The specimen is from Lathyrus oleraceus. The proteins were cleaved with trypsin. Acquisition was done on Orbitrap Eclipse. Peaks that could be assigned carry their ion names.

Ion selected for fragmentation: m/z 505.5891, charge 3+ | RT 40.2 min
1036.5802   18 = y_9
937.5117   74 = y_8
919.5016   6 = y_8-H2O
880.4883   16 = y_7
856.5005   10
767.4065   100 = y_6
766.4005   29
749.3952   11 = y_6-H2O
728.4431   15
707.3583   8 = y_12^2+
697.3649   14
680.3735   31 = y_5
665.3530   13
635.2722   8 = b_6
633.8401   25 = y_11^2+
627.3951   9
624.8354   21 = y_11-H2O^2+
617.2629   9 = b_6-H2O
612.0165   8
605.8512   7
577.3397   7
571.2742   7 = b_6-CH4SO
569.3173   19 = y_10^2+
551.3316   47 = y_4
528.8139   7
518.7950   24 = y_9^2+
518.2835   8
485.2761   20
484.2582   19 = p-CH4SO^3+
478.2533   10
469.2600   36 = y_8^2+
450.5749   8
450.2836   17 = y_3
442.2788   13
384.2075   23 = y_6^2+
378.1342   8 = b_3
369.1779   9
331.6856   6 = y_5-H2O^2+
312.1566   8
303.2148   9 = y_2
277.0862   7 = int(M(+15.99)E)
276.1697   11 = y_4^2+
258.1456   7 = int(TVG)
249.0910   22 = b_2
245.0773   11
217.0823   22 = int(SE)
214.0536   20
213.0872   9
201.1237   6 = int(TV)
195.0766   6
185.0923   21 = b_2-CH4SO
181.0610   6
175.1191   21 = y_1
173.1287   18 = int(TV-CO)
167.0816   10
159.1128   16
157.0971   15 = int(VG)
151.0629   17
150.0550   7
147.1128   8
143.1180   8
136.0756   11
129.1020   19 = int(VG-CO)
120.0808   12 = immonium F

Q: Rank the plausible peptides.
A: TM(+15.99)ETVGLSETFKR - near certain

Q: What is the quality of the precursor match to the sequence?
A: Using the theoretical m/z of 505.5888, one obtains an error of +0.5 ppm.

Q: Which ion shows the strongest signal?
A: Identity of m/z 767.4065: y_6 - the last 6 residues (SETFKR), charge 1+.